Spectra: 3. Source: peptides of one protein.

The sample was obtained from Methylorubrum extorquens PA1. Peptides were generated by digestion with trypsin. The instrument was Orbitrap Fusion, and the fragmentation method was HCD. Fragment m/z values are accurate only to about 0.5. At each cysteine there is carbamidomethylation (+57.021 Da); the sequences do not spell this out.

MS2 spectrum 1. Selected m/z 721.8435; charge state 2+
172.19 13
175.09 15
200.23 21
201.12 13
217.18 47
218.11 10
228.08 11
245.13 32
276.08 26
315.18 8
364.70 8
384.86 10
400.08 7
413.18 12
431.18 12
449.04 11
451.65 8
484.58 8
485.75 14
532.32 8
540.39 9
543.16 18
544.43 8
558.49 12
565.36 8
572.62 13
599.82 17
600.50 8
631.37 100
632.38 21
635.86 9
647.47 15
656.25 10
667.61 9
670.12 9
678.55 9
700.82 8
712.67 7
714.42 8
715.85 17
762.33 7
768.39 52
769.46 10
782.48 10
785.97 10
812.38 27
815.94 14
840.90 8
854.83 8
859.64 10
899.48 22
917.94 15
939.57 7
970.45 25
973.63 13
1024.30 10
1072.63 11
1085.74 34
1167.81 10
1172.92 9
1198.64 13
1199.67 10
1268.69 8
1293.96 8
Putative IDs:
* MLIDAMHPEETR (confidence 99%)
Ions assigned: 175.09 y1 | 217.18 a2 | 245.13 b2 | 276.08 y2 | 384.86 y6^2 | 485.75 y8^2 | 543.16 y9^2 | 544.43 b5 | 599.82 y10^2 | 631.37 y5 | 632.38 y5 iso1 | 656.25 y11^2 | 712.67 precursor-18^2 | 768.39 y6 | 769.46 y6 iso1 | 812.38 b7 | 899.48 y7 | 970.45 y8 | 1198.64 y10 | 1199.67 y10 iso1 | 1268.69 b11

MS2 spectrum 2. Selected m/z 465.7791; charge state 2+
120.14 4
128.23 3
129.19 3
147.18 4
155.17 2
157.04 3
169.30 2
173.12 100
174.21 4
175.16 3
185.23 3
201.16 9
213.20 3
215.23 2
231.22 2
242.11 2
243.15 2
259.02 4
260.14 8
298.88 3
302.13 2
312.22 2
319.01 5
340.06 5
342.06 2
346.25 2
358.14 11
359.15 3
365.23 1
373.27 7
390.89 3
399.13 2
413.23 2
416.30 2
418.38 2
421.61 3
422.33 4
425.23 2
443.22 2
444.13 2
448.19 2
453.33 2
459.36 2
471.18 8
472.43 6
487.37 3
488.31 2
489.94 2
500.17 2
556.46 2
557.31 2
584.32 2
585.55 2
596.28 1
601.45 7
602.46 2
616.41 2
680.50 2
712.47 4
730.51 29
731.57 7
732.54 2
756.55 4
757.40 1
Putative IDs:
* SIEEVLLK (confidence 99%)
Ions assigned: 129.19 y1-18 | 147.18 y1 | 173.12 a2 | 201.16 b2 | 373.27 y3 | 422.33 y7^2 | 472.43 y4 | 601.45 y5 | 602.46 y5 iso1 | 712.47 y6-18 | 730.51 y6 | 731.57 y6 iso1 | 756.55 a7

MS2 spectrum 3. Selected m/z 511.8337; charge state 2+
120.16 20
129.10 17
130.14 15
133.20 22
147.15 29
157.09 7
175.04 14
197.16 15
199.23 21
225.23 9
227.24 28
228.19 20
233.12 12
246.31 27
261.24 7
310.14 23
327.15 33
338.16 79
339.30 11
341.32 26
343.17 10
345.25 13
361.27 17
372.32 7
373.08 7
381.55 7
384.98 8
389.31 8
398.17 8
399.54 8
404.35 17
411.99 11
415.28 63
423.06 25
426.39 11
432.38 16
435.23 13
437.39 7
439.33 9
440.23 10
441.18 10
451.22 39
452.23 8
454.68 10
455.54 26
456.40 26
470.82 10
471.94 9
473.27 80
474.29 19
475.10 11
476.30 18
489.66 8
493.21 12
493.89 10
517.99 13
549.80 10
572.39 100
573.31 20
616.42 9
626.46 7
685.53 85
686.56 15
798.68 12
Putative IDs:
* [Gln->pyro-Glu]-QIILVQVVK (confidence 99%)
Ions assigned: 129.10 y1-18 | 147.15 y1 | 197.16 a2 | 225.23 b2 | 246.31 y2 | 310.14 a3 | 327.15 y3-18 | 338.16 b3 | 345.25 y3 | 451.22 b4 | 452.23 b4 iso1 | 473.27 y4 | 474.29 y4 iso1 | 572.39 y5 | 573.31 y5 iso1 | 685.53 y6 | 686.56 y6 iso1 | 798.68 y7

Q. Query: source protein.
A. Ribonuclease E (rne, A0AAX3WBP7).

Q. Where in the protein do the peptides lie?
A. MLIDAMHPEETR (6-17), QIILVQVVK (366-374), SIEEVLLK (694-701).

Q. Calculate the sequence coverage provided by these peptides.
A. Coverage: 29 of 1049 residues, 3%.